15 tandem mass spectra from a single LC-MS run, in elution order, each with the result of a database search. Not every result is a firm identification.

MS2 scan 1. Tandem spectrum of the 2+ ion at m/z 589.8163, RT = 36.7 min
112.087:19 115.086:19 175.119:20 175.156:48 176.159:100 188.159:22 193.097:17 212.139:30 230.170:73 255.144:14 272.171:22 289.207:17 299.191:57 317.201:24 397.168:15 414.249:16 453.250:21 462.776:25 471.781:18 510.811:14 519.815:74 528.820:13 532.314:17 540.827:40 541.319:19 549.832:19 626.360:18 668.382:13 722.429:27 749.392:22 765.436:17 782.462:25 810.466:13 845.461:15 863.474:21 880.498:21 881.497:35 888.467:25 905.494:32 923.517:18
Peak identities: y1 175.12, y2 272.17, y7 782.46, b1 397.17, y2-NH3 255.14, y6-NH3 668.38, y7-NH3 765.44, precursor-H3PO4(2+) 540.83, immonium R-NH3 112.09, whole tag 230.17
Hits:
1. (+229.16)-S(+79.97)PSGLRPR	50%
2. (+229.16)-S(+79.97)PIRGSPR	40%

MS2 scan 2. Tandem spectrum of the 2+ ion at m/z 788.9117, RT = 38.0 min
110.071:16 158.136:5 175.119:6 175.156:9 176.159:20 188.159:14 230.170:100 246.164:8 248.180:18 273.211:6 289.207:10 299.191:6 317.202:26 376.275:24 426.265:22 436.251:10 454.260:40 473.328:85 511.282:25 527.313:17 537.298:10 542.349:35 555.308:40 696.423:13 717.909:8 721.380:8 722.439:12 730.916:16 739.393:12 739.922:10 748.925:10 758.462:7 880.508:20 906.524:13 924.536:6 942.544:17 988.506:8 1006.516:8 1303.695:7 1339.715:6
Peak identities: y1 376.28, y2 473.33, b1 317.20, b2 454.26, b3 555.31, b5 739.39, y3-H3PO4 542.35, y7-H3PO4 924.54, b2-H2O 436.25, b3-H2O 537.30, b5-H2O 721.38, b8-H3PO4 1006.52, a1 289.21, a2 426.27, a3 527.31, precursor-H3PO4(2+) 739.92, immonium H 110.07, whole tag 230.17
Hits:
1. (+229.16)-SHTPSPTS(+79.97)PK(+229.16)	90%
2. (+229.16)-SHTPS(+79.97)PTSPK(+229.16)	5%
Modified residues: a TMT 6/10/11-plex tag on the N-terminus, phosphorylation on S8 and a TMT 6/10/11-plex tag on K10 | Intensity explained: 65% | Bond coverage: 6 of 9

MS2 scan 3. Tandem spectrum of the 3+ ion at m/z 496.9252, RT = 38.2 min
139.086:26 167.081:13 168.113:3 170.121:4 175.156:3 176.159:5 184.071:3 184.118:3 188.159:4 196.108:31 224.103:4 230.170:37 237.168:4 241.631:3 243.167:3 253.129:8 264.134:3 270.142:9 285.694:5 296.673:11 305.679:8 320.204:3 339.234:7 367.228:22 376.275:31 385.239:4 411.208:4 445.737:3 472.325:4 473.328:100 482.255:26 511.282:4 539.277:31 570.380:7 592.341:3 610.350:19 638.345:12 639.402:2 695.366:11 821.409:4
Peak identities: y1 376.28, y2 473.33, y2(2+) 237.17, y3 570.38, y3(2+) 285.69, b2 482.26, b2(2+) 241.63, b4 695.37, y4-H3PO4 639.40, y4-H3PO4(2+) 320.20, b6-H3PO4 821.41, b6-H3PO4(2+) 411.21, whole tag 230.17
Hits:
1. (+229.16)-DHNVGS(+79.97)PPK(+229.16)	98%
Modified residues: a TMT 6/10/11-plex tag on the N-terminus, phosphorylation on S6 and a TMT 6/10/11-plex tag on K9 | Intensity explained: 49% | Bond coverage: 5 of 8 | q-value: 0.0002

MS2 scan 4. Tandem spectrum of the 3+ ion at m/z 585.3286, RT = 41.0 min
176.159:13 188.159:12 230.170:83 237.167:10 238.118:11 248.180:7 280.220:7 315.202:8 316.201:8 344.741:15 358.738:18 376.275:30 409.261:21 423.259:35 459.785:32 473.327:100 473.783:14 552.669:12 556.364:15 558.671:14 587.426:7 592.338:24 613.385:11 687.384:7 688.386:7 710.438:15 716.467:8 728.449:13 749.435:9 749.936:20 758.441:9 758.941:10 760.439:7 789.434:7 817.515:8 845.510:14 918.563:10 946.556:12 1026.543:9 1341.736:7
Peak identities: y1 376.28, y2 473.33, y2(2+) 237.17, b1 587.43, b2 716.47, b2(2+) 358.74, b3 845.51, b3(2+) 423.26, b4 946.56, b4(2+) 473.78, y3-H3PO4 556.36, y4-H3PO4 613.39, y5-H3PO4 710.44, b7-H3PO4(2+) 592.34, a3 817.52, a4 918.56, precursor-H3PO4(3+) 552.67, whole tag 230.17
Hits:
1. (+229.16)-K(+229.16)EETPGT(+79.97)PK(+229.16)	99%
Modified residues: a TMT 6/10/11-plex tag on the N-terminus, a TMT 6/10/11-plex tag on K1, phosphorylation on T7 and a TMT 6/10/11-plex tag on K9 | Intensity explained: 63% | Bond coverage: 6 of 8 | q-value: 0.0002

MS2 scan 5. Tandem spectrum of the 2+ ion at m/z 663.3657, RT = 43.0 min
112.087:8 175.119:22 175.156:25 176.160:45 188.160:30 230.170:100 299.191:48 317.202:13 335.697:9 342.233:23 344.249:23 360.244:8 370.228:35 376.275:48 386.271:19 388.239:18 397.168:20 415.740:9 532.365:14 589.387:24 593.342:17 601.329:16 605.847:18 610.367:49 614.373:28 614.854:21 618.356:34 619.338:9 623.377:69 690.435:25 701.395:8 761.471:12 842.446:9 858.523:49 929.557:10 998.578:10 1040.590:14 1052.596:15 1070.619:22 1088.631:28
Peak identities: y1 376.28, y3 532.37, y4 589.39, y5 690.44, y6 761.47, y7 858.52, y8 929.56, b1 397.17, b2-H3PO4 370.23, precursor-H3PO4(2+) 614.37, whole tag 230.17
Hits:
1. (+229.16)-S(+79.97)APATGGVK(+229.16)	99%
Modified residues: a TMT 6/10/11-plex tag on the N-terminus, phosphorylation on S1 and a TMT 6/10/11-plex tag on K9 | Intensity explained: 36% | Bond coverage: 7 of 8 | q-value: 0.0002

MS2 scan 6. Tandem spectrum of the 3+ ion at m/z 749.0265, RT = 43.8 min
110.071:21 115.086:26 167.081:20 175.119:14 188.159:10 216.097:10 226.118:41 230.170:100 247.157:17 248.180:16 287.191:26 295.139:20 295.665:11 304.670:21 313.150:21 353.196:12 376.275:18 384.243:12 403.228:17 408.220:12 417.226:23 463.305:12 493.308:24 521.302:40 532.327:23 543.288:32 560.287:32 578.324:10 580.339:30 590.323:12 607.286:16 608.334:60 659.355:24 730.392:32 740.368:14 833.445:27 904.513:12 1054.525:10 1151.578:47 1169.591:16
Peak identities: y1 175.12, y5 607.29, b1 287.19, b2 384.24, b3 521.30, b4 608.33, b4(2+) 304.67, b5(2+) 353.20, b6 833.45, b6(2+) 417.23, y5-CH4SO 543.29, y5-H2O(2+) 295.14, b4-H2O 590.32, b4-H2O(2+) 295.67, b6-H2O(2+) 408.22, a3 493.31, a4 580.34, int SPQ 313.15, immonium H 110.07, whole tag 230.17
Hits:
1. (+229.16)-GPHSPQVPSQVQS(+79.97)PM(+15.99)TSR	85%
2. anything else	15%
Modified residues: a TMT 6/10/11-plex tag on the N-terminus, phosphorylation on S13 and oxidation on M15 | Intensity explained: 57% | Bond coverage: 8 of 17 | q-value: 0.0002

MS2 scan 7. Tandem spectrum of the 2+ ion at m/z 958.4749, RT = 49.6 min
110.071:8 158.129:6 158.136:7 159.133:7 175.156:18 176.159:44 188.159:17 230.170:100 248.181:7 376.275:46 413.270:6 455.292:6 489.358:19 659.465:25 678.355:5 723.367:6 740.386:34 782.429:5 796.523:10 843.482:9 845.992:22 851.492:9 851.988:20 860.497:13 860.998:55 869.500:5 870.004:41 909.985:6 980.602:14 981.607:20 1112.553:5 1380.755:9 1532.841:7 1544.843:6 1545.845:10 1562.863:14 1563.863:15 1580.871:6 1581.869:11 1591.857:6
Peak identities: y1 376.28, y2 489.36, y4 659.47, y5 796.52, y7 980.60, b2-H3PO4 455.29, immonium H 110.07, whole tag 230.17
Hits:
1. (+229.16)-S(+79.97)RESS(+79.97)PSHGLLK(+229.16)	55%
2. (+229.16)-SRES(+79.97)S(+79.97)PSHGLLK(+229.16)	25%
3. (+229.16)-S(+79.97)RES(+79.97)SPSHGLLK(+229.16)	15%

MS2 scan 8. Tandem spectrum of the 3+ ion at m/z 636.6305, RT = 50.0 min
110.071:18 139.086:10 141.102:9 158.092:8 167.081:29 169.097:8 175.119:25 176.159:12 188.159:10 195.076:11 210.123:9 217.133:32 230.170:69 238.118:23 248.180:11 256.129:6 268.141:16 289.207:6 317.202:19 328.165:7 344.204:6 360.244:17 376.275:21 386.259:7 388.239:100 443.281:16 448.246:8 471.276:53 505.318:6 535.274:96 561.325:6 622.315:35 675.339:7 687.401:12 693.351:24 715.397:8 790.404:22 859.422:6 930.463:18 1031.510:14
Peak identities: y1 175.12, y4 448.25, y6 622.32, y7 693.35, y8 790.40, b1 317.20, b2 388.24, b3 535.27, y1-NH3 158.09, y7-H2O 675.34, y9-H3PO4 859.42, y10-H3PO4 930.46, y11-H3PO4 1031.51, b3-CH4SO 471.28, b5-CH4SO 715.40, a1 289.21, a2 360.24, int PA-CO 141.10, int PA 169.10, int PAS-H2O 238.12, int PAS 256.13, whole tag 230.17
Hits:
1. (+229.16)-SAM(+15.99)PFTAS(+79.97)PASSTTAR	98%
Modified residues: a TMT 6/10/11-plex tag on the N-terminus, oxidation on M3 and phosphorylation on S8 | Intensity explained: 71% | Bond coverage: 8 of 15

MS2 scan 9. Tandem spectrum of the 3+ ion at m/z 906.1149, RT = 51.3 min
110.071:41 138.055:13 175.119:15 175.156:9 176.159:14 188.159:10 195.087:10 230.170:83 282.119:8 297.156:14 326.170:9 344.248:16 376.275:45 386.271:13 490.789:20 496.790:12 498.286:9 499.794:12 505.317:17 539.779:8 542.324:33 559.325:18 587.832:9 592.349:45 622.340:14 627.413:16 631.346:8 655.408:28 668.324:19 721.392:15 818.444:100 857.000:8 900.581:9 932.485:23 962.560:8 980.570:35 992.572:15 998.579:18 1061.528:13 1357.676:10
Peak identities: y1 376.28, y2 505.32, y3 592.35, y4 721.39, y5 818.44, y6 932.49, y7 1061.53, y10 1357.68, b1 386.27, b7(2+) 539.78, b3-H3PO4 542.32, b4-H3PO4 655.41, b7-H3PO4 980.57, b7-H3PO4(2+) 490.79, b9-H3PO4(2+) 587.83, b10-H3PO4(2+) 631.35, int HG 195.09, int HGS 282.12, int PAQ 297.16, int PLD 326.17, immonium H 110.07, whole tag 230.17
Hits:
1. (+229.16)-RSS(+79.97)LPLDHGSPAQENPESEK(+229.16)	65%
2. (+229.16)-RS(+79.97)SLPLDHGSPAQENPESEK(+229.16)	30%

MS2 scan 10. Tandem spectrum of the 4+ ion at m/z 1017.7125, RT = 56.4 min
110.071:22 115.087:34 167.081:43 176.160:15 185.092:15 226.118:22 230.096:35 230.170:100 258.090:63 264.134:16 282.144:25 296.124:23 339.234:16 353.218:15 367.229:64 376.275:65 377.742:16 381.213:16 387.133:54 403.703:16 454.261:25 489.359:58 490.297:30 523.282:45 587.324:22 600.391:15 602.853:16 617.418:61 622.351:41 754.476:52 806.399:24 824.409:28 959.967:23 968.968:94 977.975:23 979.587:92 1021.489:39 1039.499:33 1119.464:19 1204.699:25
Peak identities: y1 376.28, y2 489.36, y3 617.42, y4 754.48, y4(2+) 377.74, y6 979.59, y6(2+) 490.30, y8 1204.70, y8(2+) 602.85, b1 367.23, b2 454.26, y3-NH3 600.39, b3-H3PO4 523.28, b4-H3PO4 622.35, b6-H3PO4 824.41, b8-H3PO4 1039.50, b8-H2O 1119.46, a1 339.23, int PS-H2O 167.08, int PS 185.09, int QP 226.12, int PC(+57.02)-CO 230.10, int PC(+57.02) 258.09, int PPS-H2O 264.13, int PPS 282.14, int PPSV 381.21, int PC(+57.02)E 387.13, immonium H 110.07, whole tag 230.17
Hits:
1. (+229.16)-HSS(+79.97)VSDSQPC(+57.02)EPPSVGTEYSQGAS(+79.97)PQPQHQLK(+229.16)	15%
2. (+229.16)-HSSVS(+79.97)DSQPC(+57.02)EPPSVGTEYSQGAS(+79.97)PQPQHQLK(+229.16)	10%
3. (+229.16)-HSSVSDS(+79.97)QPC(+57.02)EPPSVGTEYSQGAS(+79.97)PQPQHQLK(+229.16)	10%
4. (+229.16)-HSS(+79.97)VSDSQPC(+57.02)EPPSVGTEYS(+79.97)QGASPQPQHQLK(+229.16)	5%
5. anything else	60%

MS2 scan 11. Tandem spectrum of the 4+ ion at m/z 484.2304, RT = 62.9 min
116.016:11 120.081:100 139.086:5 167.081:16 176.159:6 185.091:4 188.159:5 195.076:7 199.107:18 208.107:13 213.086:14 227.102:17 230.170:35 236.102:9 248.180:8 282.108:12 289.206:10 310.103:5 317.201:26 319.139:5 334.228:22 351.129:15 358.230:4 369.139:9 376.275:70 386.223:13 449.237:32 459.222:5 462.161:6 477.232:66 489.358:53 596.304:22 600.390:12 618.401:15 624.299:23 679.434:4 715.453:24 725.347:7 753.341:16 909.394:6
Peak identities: y1 376.28, y2 489.36, y3 618.40, y4 715.45, y4(2+) 358.23, b1 317.20, b2 477.23, b3 624.30, b4 753.34, y3-H2O 600.39, b2-H2O 459.22, b6-H3PO4 909.39, a1 289.21, a2 449.24, a3 596.30, a4 725.35, int PD-CO 185.09, int PE-CO 199.11, int PD 213.09, int PE 227.10, immonium F 120.08, whole tag 230.17
Hits:
1. (+229.16)-SC(+57.02)FESS(+79.97)PDPELK(+229.16)	80%
2. (+229.16)-SC(+57.02)FES(+79.97)SPDPELK(+229.16)	20%

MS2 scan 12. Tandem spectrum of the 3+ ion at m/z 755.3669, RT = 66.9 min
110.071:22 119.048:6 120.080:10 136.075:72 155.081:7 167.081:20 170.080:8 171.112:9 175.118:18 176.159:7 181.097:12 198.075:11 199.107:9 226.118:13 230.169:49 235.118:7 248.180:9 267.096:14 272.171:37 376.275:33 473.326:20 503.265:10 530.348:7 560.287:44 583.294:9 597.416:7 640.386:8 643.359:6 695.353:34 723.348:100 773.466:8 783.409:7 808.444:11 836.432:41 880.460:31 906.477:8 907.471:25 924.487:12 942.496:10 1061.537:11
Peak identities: y1 175.12, y2 272.17, y9 942.50, b3 503.27, b4 560.29, b5 723.35, b6 836.43, b7 907.47, y9-H2O 924.49, b9-H2O 1061.54, a5 695.35, int PT-CO 171.11, int PT-H2O 181.10, int PT 199.11, immonium Y 136.08, whole tag 230.17
Hits:
1. (+229.16)-GSEGYLAATY(+79.97)PTVGQTSPR	35%
2. (+229.16)-GSEGYLAAT(+79.97)YPTVGQTSPR	25%
3. (+229.16)-GSEGYLAATYPTVGQTS(+79.97)PR	25%
4. anything else	15%

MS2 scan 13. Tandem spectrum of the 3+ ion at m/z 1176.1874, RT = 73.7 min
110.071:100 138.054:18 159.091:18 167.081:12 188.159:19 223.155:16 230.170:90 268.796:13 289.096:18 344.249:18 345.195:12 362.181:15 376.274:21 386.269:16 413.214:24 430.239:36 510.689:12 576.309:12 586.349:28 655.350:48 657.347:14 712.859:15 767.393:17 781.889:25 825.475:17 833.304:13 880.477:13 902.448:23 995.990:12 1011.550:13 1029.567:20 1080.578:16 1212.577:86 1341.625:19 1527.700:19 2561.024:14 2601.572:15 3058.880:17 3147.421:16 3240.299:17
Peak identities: y4 430.24, y6 655.35, y11 1212.58, y12 1341.63, y13 1527.70, b1 386.27, b3 586.35, b7 1029.57, y4-NH3 413.21, b6-H2O 825.48, b7-H2O 1011.55, int C(+57.02)Q 289.10, immonium H 110.07, immonium W 159.09, whole tag 230.17
Hits:
1. (+229.16)-RAELGSWS(+79.97)S(+79.97)QEHLEWEPAC(+57.02)QTPQPSAR	70%
2. (+229.16)-RAELGS(+79.97)WSS(+79.97)QEHLEWEPAC(+57.02)QTPQPSAR	10%
3. (+229.16)-RAELGS(+79.97)WS(+79.97)SQEHLEWEPAC(+57.02)QTPQPSAR	10%

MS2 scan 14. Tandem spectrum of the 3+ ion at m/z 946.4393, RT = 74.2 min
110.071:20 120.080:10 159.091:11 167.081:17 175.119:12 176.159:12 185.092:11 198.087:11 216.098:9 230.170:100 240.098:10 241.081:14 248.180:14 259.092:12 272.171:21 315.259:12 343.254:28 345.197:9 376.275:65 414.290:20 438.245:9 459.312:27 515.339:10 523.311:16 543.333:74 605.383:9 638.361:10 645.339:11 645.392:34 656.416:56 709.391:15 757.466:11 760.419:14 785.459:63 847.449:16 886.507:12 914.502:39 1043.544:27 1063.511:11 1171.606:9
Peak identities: y1 376.28, y2 523.31, y3 709.39, b1 343.25, b2 414.29, b3 543.33, b4 656.42, b5 785.46, b6 914.50, b7 1043.54, b8 1171.61, y2-CH4SO 459.31, y3-CH4SO 645.39, y4-CH4SO 760.42, a1 315.26, a3 515.34, a5 757.47, a6 886.51, int QS-H2O 198.09, int QS 216.10, int EE-H2O 241.08, int EE 259.09, immonium W 159.09, whole tag 230.17
Hits:
1. (+229.16)-IAELEEEQSQGSTTNS(+79.97)DWM(+15.99)K(+229.16)	35%
2. (+229.16)-IAELEEEQSQGSTT(+79.97)NSDWM(+15.99)K(+229.16)	15%
3. (+229.16)-IAELEEEQSQGS(+79.97)TTNSDWM(+15.99)K(+229.16)	15%
4. (+229.16)-IAELEEEQS(+79.97)QGSTTNSDWM(+15.99)K(+229.16)	15%
5. anything else	20%

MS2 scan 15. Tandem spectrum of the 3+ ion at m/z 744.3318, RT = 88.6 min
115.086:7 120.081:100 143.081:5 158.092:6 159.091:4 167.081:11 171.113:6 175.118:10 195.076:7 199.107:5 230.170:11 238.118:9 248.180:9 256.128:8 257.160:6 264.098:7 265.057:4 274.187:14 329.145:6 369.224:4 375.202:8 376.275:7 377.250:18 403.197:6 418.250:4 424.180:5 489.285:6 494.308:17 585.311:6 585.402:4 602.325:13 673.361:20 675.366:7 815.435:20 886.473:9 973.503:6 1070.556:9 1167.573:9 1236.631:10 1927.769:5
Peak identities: y1 175.12, y2 274.19, y5 602.33, y6 673.36, y8 815.44, y9 886.47, y10 973.50, y11 1070.56, y1-NH3 158.09, y2-NH3 257.16, y13-H3PO4 1236.63, int AA-CO 115.09, int AA 143.08, int PT-CO 171.11, int PT 199.11, int PTG-H2O 238.12, int PTG 256.13, int PS(+79.97) 265.06, int AQE 329.15, int FPTG 403.20, immonium F 120.08
Hits:
1. (+42.01)-MFPTGFSSPS(+79.97)PSAAAAAQEVR	60%
2. (+42.01)-MFPTGFSS(+79.97)PSPSAAAAAQEVR	20%
3. anything else	20%

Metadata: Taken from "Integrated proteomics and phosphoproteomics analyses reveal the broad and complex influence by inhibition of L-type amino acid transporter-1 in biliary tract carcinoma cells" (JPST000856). The sample originates from Homo sapiens. Recorded for this sample: strain: KKU-100; material: biliary tract cancer cells; extract: IMAC phosphopeptide enrichment. Enzyme: trypsin. The data come from Q Exactive.